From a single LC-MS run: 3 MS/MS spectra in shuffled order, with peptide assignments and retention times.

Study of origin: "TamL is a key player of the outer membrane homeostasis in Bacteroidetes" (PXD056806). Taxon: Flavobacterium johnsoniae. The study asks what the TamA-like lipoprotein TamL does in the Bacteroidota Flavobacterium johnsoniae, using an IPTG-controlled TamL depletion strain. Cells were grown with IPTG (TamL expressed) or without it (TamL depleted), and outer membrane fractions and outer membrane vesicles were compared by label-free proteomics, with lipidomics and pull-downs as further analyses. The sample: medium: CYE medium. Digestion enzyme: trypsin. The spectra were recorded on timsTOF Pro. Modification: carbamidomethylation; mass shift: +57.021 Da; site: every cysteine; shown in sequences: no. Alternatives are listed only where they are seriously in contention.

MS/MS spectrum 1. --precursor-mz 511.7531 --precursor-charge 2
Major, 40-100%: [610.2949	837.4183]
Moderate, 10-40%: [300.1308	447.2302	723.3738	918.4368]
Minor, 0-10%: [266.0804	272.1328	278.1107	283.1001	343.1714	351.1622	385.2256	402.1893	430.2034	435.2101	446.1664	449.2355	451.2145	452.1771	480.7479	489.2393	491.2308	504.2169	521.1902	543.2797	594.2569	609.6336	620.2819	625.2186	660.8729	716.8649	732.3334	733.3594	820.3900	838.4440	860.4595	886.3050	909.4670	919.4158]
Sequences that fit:
#1 NANIYSANR [99%]
Peak labels: 447.2302 is y4+, 610.2949 is y5+ +Y, 723.3738 is y6+ +I, 837.4183 is y7+ +N, 300.1308 is b3+ +NAN, 343.1714 is y3-NH3+, 430.2034 is y4-NH3+, 820.3900 is y7-NH3+, 283.1001 is b3-NH3+, 272.1328 is a3+
RT (min): 45.2

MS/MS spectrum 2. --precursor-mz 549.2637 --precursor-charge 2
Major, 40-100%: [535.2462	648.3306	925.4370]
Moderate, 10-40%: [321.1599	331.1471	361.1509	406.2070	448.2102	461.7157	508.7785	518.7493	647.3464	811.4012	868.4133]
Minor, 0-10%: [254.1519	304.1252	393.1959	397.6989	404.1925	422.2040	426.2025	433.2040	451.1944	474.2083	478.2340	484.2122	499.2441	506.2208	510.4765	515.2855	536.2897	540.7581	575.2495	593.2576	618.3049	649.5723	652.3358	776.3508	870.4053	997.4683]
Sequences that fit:
#1 TAGGYISN[Deamidated]ASR [90%]
Peak labels: 448.2102 is y4+, 535.2462 is y5+ +S, 648.3306 is y6+ +I, 811.4012 is y7+ +Y, 406.2070 is y7++, 868.4133 is y8+ +G, 925.4370 is y9+ +G, 426.2025 is y8-NH3++, 540.7581 is precursor-NH3++
RT (min): 16.8

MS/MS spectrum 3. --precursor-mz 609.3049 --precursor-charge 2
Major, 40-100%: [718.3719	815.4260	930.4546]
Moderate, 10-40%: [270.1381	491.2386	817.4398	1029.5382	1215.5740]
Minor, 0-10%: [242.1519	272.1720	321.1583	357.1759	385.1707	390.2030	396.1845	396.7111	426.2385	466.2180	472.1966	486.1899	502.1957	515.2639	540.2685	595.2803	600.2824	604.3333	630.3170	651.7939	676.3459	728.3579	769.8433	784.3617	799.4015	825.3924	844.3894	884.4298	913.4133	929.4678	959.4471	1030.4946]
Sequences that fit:
#1 STVN[Deamidated]PNLTNEK [98%]
Peak labels: 390.2030 is y3+ +NEK, 491.2386 is y4+ +T, 604.3333 is y5+ +L, 718.3719 is y6+ +N, 815.4260 is y7+ +P, 930.4546 is y8+ +N[Deamidated], 1029.5382 is y9+ +V, 515.2639 is y9++, 913.4133 is y8-NH3+, 385.1707 is b4-H2O+, 426.2385 is int. PNLT
RT (min): 20.8